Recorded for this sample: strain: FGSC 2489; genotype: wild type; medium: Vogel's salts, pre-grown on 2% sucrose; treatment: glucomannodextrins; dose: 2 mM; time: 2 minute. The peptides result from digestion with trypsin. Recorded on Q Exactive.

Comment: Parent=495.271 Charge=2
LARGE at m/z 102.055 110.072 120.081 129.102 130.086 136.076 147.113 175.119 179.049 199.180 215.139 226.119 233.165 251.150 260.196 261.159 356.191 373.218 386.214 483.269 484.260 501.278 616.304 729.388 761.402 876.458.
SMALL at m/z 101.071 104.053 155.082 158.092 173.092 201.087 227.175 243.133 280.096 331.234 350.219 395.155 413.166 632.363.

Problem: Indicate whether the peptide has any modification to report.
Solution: No modifications to list.

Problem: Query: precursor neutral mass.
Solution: From (m/z − 1.00728) × 2 we get 988.527 Da.

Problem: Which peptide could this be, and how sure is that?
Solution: IFIDQPTR
How sure: 99%

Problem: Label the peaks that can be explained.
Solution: 175.119 y1 | 373.218 y3 | 501.278 y4 | 616.304 y5 | 729.388 y6 | 876.458 y7 | 261.159 b2 | 158.092 y1-NH3 | 356.191 y3-NH3 | 483.269 y4-H2O | 233.165 a2 | 226.119 QP internal | 101.071 immonium Q | 120.081 immonium F

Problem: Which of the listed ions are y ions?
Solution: y1, y3, y4, y5, y6 and y7.

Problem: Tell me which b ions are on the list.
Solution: b2.